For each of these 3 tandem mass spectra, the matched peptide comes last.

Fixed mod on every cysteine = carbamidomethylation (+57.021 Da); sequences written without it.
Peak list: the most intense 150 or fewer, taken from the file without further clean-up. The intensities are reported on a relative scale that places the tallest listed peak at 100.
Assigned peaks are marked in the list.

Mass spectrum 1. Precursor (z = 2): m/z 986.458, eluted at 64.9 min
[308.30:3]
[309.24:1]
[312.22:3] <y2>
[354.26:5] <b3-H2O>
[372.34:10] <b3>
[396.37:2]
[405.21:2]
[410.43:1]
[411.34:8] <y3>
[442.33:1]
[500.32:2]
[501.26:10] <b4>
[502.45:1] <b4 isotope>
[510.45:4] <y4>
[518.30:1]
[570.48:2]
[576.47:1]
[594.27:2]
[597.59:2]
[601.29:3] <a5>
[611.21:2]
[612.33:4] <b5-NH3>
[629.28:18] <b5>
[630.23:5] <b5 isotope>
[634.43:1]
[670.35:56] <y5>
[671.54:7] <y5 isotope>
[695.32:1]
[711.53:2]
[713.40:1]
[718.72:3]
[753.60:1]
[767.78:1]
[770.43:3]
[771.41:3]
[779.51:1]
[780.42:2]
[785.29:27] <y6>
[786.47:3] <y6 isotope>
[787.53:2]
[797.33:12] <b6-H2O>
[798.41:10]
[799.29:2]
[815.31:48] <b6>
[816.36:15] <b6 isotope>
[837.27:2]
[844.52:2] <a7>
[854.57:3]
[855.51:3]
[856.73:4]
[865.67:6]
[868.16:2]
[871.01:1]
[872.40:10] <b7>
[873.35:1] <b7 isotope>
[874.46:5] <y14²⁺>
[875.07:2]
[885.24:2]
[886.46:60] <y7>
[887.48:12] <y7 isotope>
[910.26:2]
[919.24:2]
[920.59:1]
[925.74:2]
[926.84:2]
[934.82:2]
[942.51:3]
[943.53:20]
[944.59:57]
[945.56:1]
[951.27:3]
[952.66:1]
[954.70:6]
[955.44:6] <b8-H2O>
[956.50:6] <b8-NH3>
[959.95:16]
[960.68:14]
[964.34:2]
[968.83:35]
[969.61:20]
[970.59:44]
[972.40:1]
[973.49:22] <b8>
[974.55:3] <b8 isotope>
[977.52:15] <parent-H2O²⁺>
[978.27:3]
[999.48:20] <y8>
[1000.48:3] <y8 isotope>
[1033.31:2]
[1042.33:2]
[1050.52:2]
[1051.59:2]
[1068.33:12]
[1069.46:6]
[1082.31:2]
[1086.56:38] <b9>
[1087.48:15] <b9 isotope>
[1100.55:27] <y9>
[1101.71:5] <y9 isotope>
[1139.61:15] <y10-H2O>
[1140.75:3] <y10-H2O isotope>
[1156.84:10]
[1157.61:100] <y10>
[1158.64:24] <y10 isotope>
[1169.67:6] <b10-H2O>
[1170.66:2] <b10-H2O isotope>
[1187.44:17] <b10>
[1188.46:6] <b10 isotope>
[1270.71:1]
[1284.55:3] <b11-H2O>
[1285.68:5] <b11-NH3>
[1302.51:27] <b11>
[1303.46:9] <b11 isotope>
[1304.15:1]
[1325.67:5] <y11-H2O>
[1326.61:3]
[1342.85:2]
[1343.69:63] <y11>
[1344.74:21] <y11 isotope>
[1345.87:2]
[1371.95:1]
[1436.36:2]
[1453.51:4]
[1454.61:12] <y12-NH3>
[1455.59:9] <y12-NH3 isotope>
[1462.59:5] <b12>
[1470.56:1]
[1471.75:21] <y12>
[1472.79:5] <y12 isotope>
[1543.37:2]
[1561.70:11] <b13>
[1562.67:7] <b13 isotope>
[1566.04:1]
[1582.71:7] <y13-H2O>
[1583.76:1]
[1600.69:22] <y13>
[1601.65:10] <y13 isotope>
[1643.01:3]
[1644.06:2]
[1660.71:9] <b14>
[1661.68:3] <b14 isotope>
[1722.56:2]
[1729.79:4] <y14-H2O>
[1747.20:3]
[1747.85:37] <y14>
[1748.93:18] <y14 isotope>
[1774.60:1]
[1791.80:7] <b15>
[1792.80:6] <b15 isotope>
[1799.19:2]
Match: SHFEQWGTLTDCVVMR[+6.0201] (0.99)

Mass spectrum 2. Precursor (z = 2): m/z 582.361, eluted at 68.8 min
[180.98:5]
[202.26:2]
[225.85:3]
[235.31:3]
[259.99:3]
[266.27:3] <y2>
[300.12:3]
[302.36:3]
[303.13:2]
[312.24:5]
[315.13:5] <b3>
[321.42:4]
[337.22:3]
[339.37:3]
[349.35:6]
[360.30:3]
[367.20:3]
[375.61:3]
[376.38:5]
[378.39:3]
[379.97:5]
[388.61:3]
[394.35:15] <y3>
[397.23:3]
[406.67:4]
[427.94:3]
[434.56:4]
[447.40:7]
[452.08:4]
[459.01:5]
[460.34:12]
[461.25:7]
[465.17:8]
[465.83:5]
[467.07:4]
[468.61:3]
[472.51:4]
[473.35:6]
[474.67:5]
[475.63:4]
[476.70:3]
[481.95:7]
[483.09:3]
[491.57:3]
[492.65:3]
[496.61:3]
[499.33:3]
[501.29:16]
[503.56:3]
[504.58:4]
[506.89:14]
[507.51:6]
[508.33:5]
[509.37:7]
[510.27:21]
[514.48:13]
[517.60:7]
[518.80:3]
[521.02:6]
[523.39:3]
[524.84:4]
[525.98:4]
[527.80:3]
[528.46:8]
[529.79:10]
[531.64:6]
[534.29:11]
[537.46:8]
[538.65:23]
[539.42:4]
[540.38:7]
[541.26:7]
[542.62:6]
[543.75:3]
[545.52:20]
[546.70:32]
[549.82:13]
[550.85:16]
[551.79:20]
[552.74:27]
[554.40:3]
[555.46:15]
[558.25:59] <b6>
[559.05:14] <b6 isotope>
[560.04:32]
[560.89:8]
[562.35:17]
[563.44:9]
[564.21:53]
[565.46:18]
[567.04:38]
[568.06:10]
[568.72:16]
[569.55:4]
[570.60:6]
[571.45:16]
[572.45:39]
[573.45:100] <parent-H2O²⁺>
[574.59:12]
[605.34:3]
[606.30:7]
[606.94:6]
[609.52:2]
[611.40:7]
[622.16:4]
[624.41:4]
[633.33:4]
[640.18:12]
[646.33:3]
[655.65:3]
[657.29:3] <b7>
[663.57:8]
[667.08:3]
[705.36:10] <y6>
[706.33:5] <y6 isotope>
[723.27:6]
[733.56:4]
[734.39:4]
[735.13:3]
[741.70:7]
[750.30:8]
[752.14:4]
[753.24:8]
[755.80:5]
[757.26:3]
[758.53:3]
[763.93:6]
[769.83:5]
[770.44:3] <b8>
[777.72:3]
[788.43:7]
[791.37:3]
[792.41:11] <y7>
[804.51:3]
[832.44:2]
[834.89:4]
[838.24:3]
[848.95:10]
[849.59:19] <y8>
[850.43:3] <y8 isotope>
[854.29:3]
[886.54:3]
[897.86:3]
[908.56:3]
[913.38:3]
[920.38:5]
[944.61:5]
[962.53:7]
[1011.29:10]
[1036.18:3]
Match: SNLGSVVLQLK[+6.0201] (0.99)

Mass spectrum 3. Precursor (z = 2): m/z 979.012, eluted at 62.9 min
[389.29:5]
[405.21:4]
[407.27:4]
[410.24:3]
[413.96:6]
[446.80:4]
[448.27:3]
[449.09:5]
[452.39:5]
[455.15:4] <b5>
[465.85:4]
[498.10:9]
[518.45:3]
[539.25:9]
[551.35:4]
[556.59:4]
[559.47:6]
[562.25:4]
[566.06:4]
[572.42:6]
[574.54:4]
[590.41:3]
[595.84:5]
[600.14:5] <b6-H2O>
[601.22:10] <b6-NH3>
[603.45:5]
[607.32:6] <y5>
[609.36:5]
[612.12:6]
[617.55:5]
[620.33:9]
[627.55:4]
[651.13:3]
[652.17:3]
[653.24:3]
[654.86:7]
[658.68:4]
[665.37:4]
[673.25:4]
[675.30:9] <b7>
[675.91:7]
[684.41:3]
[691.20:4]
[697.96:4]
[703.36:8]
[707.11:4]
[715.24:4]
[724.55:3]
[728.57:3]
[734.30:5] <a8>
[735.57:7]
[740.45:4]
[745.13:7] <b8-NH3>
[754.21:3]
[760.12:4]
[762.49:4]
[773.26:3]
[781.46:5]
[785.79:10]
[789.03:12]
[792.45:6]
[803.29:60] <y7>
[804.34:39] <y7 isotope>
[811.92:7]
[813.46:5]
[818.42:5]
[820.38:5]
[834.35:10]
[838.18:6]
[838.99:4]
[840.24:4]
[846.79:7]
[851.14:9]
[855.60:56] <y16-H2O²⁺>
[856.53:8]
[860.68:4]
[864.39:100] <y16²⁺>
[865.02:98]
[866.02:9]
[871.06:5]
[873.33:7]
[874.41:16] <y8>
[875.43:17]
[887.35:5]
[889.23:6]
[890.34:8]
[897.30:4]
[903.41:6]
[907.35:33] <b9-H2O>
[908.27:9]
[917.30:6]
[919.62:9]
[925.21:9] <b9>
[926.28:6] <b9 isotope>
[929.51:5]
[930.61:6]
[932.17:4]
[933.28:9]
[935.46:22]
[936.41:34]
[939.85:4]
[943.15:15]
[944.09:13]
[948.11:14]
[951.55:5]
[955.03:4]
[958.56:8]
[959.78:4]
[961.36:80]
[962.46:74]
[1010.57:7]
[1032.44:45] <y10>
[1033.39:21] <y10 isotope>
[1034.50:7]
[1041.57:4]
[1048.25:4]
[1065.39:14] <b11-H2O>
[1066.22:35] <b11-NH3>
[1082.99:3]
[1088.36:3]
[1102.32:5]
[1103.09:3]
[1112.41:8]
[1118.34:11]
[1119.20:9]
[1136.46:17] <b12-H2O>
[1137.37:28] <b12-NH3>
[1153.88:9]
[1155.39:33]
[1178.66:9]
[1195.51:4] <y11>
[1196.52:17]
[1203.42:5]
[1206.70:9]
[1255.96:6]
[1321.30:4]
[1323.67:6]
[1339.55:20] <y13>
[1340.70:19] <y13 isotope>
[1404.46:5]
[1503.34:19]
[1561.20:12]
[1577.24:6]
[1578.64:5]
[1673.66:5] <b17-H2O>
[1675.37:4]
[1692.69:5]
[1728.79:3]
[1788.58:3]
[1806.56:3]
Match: TGAPQYGSYGTAPVNLNIK[+6.0201] (0.90)

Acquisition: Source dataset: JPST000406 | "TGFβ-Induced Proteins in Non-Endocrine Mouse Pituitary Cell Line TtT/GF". The sample material stems from Mus musculus. The peptides come from proteins digested with trypsin. Recorded on LTQ Orbitrap. Fragment tolerance: 0.5 m/z.